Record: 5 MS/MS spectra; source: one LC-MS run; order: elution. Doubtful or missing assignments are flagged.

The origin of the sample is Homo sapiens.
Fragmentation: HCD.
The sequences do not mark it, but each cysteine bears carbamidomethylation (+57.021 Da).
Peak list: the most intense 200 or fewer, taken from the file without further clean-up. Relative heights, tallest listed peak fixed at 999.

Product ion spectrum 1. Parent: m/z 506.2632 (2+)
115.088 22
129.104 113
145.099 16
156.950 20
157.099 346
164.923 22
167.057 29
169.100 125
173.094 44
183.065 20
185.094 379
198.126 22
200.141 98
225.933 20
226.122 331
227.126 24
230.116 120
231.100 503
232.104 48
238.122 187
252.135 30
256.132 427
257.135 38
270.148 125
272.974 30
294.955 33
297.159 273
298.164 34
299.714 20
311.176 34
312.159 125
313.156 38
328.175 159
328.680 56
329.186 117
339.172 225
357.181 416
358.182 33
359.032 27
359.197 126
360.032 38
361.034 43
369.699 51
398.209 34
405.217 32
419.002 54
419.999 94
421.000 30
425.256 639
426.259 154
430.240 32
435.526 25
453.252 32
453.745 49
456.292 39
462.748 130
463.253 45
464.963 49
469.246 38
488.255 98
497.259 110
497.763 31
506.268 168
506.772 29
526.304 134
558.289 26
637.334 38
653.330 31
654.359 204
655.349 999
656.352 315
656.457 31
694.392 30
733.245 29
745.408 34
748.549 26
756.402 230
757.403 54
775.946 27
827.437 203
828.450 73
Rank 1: SPATPQAKPD
Match confidence: confident, 99%
Precursor mass error: +8.5 ppm
Protein's organism: Homo sapiens
Precursor neutral mass: 1010.512 Da
Assignments:
145.099  internal-AT-CO
157.099  a2
169.100  internal-PA
173.094  internal-AT
185.094  b2
198.126  internal-PQ-CO
200.141  internal-AK
226.122  internal-PQ
227.126  internal-PQ 13C
231.100  y2
232.104  y2 13C
238.122  b3-H2O
252.135  internal-PAT-H2O
256.132  b3
257.135  b3 13C
270.148  internal-PAT
297.159  internal-PQA
298.164  internal-PQA 13C
328.175  y6++
328.680  y6++ 13C
329.186  a4
339.172  b4-H2O
357.181  b4
358.182  b4 13C
359.197  y3
369.699  y7-H2O++
398.209  internal-ATPQ
405.217  y8-H2O++
425.256  internal-PQAK
426.259  internal-PQAK 13C
453.745  y9-H2O++
462.748  y9++
463.253  y9++ 13C
497.259  prec-H2O++
497.763  prec-H2O++ 13C
506.268  prec++
506.772  prec++ 13C
637.334  y6-H2O
653.330  b7
655.349  y6
656.352  y6 13C
756.402  y7
757.403  y7 13C
827.437  y8

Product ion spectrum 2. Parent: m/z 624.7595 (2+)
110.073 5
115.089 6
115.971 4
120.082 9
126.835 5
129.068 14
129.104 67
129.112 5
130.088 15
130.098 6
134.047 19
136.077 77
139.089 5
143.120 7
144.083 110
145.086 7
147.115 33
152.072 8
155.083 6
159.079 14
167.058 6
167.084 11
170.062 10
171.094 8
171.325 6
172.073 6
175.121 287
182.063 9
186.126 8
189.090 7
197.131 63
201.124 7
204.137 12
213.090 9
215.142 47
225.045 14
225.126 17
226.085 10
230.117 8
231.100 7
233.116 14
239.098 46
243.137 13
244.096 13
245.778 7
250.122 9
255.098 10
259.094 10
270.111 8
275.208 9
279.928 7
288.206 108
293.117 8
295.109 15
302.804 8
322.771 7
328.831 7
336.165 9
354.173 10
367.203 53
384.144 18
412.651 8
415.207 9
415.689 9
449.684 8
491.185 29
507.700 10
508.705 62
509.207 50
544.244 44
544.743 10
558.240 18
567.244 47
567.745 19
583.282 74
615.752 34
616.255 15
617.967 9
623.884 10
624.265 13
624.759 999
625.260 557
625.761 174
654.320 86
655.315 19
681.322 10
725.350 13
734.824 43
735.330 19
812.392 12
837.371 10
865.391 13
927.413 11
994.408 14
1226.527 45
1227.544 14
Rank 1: (+43.01)-DYDSAASEYGK
Match confidence: confident, 99%
Precursor mass error: +8.2 ppm
Protein's organism: Homo sapiens
Precursor neutral mass: 1247.504 Da
Assignments:
129.104  y1-H2O
130.088  y1-NH3
136.077  imm. Y
147.115  y1
186.126  y2-H2O
204.137  y2
230.117  internal-SAA
354.173  y7-H2O++
367.203  y3
583.282  y5
615.752  prec-H2O++
616.255  prec-H2O++ 13C
624.759  prec++
625.260  prec++ 13C
625.761  prec++ 13C2
654.320  y6
725.350  y7
812.392  y8
927.413  y9

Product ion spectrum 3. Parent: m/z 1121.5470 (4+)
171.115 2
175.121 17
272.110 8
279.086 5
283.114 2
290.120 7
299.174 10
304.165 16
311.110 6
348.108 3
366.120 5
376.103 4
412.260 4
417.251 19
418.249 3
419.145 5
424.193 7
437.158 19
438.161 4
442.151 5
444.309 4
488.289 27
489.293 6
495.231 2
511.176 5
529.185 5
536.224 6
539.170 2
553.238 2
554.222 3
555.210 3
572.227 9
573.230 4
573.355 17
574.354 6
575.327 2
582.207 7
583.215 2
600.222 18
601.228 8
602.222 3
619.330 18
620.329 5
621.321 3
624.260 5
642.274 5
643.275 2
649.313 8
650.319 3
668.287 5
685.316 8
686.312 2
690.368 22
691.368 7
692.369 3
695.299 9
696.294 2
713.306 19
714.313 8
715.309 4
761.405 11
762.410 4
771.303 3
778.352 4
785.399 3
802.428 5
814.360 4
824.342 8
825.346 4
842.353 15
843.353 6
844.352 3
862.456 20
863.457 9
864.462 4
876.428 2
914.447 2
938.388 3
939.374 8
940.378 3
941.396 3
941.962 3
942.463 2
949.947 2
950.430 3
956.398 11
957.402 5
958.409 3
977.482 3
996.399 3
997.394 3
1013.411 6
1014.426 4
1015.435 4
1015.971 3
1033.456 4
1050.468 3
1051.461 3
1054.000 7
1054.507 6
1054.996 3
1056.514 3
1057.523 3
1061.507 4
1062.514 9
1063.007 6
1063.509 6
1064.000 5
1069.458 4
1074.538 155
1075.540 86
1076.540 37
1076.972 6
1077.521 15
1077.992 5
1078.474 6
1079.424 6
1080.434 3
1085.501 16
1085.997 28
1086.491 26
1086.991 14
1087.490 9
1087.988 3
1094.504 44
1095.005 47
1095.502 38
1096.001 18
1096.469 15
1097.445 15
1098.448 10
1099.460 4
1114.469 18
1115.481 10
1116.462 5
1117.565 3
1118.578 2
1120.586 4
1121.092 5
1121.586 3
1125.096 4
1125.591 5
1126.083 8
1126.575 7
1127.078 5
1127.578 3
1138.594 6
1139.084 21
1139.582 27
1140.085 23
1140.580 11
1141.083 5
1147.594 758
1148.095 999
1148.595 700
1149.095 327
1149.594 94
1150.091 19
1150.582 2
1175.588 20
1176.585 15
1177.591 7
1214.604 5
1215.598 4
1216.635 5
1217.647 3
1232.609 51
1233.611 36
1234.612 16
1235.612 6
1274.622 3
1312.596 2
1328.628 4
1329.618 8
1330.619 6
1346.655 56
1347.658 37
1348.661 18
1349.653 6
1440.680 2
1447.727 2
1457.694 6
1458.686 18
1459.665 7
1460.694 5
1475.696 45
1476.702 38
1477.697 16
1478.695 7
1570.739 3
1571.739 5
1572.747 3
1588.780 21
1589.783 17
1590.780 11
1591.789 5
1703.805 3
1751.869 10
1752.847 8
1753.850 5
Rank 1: (+43.01)-AGMMLKEMQKLPEAVQLIEKASMMYLENGTPDTAAMALER
Match confidence: probable, 90%
Precursor mass error: -4.7 ppm
Protein's organism: Homo sapiens
Precursor neutral mass: 4482.159 Da
Assignments:
171.115  internal-AV
175.121  y1
272.110  internal-ASM-H2O
290.120  internal-ASM
299.174  internal-AVQ
304.165  y2
412.260  internal-AVQL
417.251  y3
488.289  y4
489.293  y4 13C
619.330  y5
620.329  y5 13C
690.368  y6
691.368  y6 13C
692.369  y6 13C2
761.405  y7
762.410  y7 13C
862.456  y8
863.457  y8 13C
864.462  y8 13C2
876.428  y16++
977.482  y9
1074.538  y10
1075.540  y10 13C
1076.540  y10 13C2
1077.992  y20-NH3++
1175.588  y11
1176.585  y11 13C
1177.591  y11 13C2
1214.604  y12-H2O
1215.598  y12-H2O 13C
1232.609  y12
1233.611  y12 13C
1234.612  y12 13C2
1235.612  y12 13C3
1329.618  y13-NH3
1330.619  y13-NH3 13C
1346.655  y13
1347.658  y13 13C
1348.661  y13 13C2
1349.653  y13 13C3
1457.694  y14-H2O
1475.696  y14
1476.702  y14 13C
1477.697  y14 13C2
1478.695  y14 13C3
1588.780  y15
1589.783  y15 13C
1590.780  y15 13C2
1591.789  y15 13C3

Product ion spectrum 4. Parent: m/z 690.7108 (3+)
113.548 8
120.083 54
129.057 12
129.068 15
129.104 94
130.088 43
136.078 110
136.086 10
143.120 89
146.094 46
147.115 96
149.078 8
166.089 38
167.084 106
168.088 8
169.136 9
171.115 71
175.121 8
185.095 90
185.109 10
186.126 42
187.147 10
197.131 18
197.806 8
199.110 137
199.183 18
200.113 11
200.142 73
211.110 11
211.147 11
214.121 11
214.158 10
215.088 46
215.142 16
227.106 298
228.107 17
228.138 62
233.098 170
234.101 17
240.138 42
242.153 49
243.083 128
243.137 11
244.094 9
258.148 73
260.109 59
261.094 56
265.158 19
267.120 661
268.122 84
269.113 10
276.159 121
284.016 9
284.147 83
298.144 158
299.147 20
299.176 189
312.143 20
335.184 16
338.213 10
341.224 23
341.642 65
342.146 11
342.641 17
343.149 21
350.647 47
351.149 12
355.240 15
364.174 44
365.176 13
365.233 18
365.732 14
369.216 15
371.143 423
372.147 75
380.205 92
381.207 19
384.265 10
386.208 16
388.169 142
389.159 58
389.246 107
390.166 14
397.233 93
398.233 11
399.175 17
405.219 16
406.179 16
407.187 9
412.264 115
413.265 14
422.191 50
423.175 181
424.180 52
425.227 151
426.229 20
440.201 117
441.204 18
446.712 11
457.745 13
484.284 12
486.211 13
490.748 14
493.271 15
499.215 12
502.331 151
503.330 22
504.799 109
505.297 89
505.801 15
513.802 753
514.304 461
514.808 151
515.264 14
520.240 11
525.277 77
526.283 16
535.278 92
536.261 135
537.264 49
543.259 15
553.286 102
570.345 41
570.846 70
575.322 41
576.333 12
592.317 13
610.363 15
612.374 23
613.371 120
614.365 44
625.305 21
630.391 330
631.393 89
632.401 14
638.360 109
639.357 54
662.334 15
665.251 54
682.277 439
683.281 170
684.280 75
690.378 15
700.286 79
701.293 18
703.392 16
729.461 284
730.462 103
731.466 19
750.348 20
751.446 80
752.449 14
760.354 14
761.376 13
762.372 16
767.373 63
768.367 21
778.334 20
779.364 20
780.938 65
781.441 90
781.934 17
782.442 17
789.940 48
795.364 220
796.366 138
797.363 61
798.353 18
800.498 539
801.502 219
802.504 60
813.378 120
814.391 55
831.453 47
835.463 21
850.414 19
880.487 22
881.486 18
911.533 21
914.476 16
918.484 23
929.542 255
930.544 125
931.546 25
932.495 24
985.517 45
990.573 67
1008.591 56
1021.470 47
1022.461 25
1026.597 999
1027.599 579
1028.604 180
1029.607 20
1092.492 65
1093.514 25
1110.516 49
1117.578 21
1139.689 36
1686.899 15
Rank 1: (+42.01)-MLKEMQKLPEAVQLIEK
Match confidence: likely, 80%
Not ruled out: MLK(+42.01)EMQKLPEAVQLIEK - unlikely, 10%
Protein's organism: Homo sapiens
Precursor neutral mass: 2069.111 Da
Assignments (top candidate):
129.104  y1-H2O
130.088  y1-NH3
147.115  y1
258.148  y2-H2O
276.159  y2
298.144  internal-PEA
299.147  internal-PEA 13C
299.176  internal-AVQ
341.224  internal-VQL
355.240  internal-QLI
365.233  y6++
365.732  y6++ 13C
389.246  y3
397.233  b3-H2O
398.233  b3-H2O 13C
412.264  internal-AVQL
413.265  internal-AVQL 13C
484.284  internal-QLIE
502.331  y4
503.330  y4 13C
504.799  y9-H2O++
505.297  y9-H2O++ 13C
505.801  y9-H2O++ 13C2
513.802  y9++
514.304  y9++ 13C
514.808  y9++ 13C2
525.277  internal-PEAVQ
526.283  internal-PEAVQ 13C
570.345  y10++
612.374  y5-H2O
630.391  y5
631.393  y5 13C
632.401  y5 13C2
638.360  internal-PEAVQL
639.357  internal-PEAVQL 13C
729.461  y6
730.462  y6 13C
731.466  y6 13C2
800.498  y7
801.502  y7 13C
802.504  y7 13C2
911.533  y8-H2O
929.542  y8
930.544  y8 13C
931.546  y8 13C2
1008.591  y9-H2O
1026.597  y9
1027.599  y9 13C
1028.604  y9 13C2
1029.607  y9 13C3
1139.689  y10

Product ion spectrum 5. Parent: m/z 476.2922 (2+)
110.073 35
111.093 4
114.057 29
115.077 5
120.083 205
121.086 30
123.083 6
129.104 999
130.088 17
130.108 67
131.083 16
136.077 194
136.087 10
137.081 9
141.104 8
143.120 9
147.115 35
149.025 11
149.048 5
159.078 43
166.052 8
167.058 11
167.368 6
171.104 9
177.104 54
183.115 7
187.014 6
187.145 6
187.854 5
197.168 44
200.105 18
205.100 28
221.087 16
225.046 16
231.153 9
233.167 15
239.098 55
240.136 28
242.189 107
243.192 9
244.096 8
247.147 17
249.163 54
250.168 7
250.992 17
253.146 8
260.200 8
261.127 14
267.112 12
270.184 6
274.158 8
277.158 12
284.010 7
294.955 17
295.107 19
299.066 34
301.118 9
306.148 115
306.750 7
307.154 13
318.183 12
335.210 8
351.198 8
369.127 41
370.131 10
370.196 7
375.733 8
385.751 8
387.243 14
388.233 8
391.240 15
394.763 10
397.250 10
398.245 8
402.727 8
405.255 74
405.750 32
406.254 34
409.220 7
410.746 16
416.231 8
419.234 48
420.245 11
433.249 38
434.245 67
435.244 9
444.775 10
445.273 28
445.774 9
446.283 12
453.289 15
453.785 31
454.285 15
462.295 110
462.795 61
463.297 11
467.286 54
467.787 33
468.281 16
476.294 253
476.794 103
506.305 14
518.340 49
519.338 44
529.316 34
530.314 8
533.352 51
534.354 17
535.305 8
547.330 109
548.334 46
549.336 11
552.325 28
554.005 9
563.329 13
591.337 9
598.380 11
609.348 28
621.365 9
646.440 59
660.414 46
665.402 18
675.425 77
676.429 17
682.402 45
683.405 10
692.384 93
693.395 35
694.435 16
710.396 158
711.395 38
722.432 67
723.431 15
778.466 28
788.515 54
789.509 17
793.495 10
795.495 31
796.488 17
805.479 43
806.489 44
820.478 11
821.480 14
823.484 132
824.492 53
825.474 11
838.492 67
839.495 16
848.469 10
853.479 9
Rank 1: KIYRMIK
Match confidence: probable, 90%
Precursor mass error: -3.9 ppm
Protein's organism: Homo sapiens
Precursor neutral mass: 950.570 Da
Assignments:
129.104  y1-H2O
130.088  y1-NH3
130.108  y1-H2O 13C
136.077  imm. Y
137.081  imm. Y 13C
147.115  y1
242.189  b2
243.192  b2 13C
260.200  y2
387.243  b3-H2O
388.233  b3-NH3
391.240  y3
405.255  b3
467.286  prec-H2O++
467.787  prec-H2O++ 13C
476.294  prec++
476.794  prec++ 13C
547.330  y4
548.334  y4 13C
549.336  y4 13C2
692.384  b5
710.396  y5
711.395  y5 13C
805.479  b6
806.489  b6 13C
823.484  y6
824.492  y6 13C